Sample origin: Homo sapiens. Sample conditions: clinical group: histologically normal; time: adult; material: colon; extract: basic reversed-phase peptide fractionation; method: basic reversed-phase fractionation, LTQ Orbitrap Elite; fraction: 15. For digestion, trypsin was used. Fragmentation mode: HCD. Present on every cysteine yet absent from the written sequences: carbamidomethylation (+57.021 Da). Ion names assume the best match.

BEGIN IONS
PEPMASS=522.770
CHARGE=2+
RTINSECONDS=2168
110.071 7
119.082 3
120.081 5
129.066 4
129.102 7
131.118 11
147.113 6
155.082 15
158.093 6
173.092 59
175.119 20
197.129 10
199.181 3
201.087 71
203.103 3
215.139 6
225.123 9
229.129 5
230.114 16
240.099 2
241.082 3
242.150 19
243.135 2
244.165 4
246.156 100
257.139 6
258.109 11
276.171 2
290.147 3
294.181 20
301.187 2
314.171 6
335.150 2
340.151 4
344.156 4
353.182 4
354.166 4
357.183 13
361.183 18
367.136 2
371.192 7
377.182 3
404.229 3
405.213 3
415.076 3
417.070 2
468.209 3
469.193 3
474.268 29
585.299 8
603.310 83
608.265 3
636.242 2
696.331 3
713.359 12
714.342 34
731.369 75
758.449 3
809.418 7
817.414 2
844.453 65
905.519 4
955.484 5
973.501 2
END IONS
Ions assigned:
158.093  y1-NH3
173.092  a2
175.119  y1
201.087  b2
215.139  internal EL-CO
225.123  internal EL-H2O
229.129  y2-NH3
230.114  internal QE-CO
240.099  internal QE-H2O
242.150  internal LQ
243.135  internal EL
246.156  y2
258.109  internal QE
314.171  b3
344.156  y3-NH3
353.182  internal ELQ-H2O
357.183  y6-H2O 2+
361.183  y3
371.192  internal ELQ
474.268  y4
585.299  y5-H2O
603.310  y5
713.359  y6-H2O
714.342  y6-NH3
731.369  y6
844.453  y7
955.484  y8-H2O
973.501  y8
First choice: AELQELN[Deamidated]AR
Reliability: confident
Mods: deamidation on N7
Theoretical neutral mass: 1043.5247 Da
Matched intensity: 80%
Cleavages seen: 8 of 8
Protein match: Synemin (SYNM, O15061)
Protein positions: 13-21
Taxon: Homo sapiens
Neutral mass: 1043.525 Da